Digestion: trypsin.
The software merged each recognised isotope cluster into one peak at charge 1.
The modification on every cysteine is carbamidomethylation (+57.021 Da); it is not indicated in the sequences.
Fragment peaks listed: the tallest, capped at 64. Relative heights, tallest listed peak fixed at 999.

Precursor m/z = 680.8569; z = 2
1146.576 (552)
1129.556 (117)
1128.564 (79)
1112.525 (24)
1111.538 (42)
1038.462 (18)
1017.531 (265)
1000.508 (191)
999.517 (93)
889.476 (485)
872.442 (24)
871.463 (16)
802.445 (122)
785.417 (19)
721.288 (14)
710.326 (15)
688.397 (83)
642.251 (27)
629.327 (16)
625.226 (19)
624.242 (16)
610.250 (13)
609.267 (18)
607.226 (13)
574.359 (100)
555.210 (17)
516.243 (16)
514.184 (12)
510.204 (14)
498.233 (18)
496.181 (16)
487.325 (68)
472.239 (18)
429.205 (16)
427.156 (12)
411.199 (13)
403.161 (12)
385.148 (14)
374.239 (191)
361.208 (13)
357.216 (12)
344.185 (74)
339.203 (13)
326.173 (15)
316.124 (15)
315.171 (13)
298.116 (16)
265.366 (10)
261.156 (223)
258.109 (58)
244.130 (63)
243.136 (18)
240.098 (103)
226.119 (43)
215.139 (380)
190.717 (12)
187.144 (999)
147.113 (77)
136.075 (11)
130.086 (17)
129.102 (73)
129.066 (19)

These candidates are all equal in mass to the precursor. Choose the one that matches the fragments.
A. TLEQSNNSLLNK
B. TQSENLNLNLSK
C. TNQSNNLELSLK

The answer is TLEQSNNSLLNK, option A. Totals of matched b and y ions: 13 for A, 3 for B and 1 for C.

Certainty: 99%
Peak identities:
147.113  y1
261.156  y2
374.239  y3
487.325  y4
574.359  y5
688.397  y6
802.445  y7
889.476  y8
1017.531  y9
1146.576  y10
215.139  b2
344.185  b3
472.239  b4
129.102  y1-H2O
130.086  y1-NH3
244.130  y2-NH3
357.216  y3-NH3
785.417  y7-NH3
871.463  y8-H2O
872.442  y8-NH3
999.517  y9-H2O
1000.508  y9-NH3
1128.564  y10-H2O
1129.556  y10-NH3
326.173  b3-H2O
187.144  a2
240.098  internal EQ-H2O
243.136  internal LE
258.109  internal EQ
298.116  internal SNN-H2O
316.124  internal SNN
403.161  internal SNNS